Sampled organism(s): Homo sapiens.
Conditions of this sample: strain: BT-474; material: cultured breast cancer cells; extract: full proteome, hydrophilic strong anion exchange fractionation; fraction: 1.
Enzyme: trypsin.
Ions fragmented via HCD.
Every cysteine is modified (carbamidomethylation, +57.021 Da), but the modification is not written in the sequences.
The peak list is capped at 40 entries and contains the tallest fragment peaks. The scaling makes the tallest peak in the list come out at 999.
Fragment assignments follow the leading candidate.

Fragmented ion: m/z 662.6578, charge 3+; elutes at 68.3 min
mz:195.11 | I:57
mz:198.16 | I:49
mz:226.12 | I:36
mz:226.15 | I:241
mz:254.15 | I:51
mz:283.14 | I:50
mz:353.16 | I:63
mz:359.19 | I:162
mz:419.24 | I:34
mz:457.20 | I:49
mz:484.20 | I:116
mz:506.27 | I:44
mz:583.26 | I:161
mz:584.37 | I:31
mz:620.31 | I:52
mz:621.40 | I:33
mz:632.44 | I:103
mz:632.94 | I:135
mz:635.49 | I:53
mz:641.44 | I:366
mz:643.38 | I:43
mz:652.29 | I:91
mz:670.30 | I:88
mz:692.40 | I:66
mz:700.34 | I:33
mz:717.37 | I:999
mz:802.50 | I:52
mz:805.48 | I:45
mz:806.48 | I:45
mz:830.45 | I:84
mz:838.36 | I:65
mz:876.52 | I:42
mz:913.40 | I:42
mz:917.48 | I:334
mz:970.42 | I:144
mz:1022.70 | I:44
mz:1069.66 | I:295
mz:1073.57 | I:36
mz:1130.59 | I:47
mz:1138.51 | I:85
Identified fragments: {"717.37": "y6", "917.48": "y8", "359.19": "y6++", "583.26": "b5", "970.42": "b9", "484.20": "b4", "652.29": "b6-H2O", "670.30": "b6", "1138.51": "b11-H2O", "830.45": "y7", "838.36": "b7-H2O", "353.16": "b3", "620.31": "y5", "457.20": "b8++", "1130.59": "y11", "506.27": "y4", "913.40": "b8", "1073.57": "y10", "419.24": "y3", "700.34": "y6-NH3"}
Possible peptides:
1. (+43.01)-HTAMVSWGGVSIPNSPFR | secure
PTMs: carbamylation on the N-terminus
Precursor mass error: -3.1 ppm
Share of listed intensity explained: 60%
Bond coverage: 13 of 17
Source protein: Filamin-A (FLNA, P21333)
Species: Homo sapiens
Observed mass: 1984.952 Da
Residues whose order the peaks leave open: H1-A3, P16-R18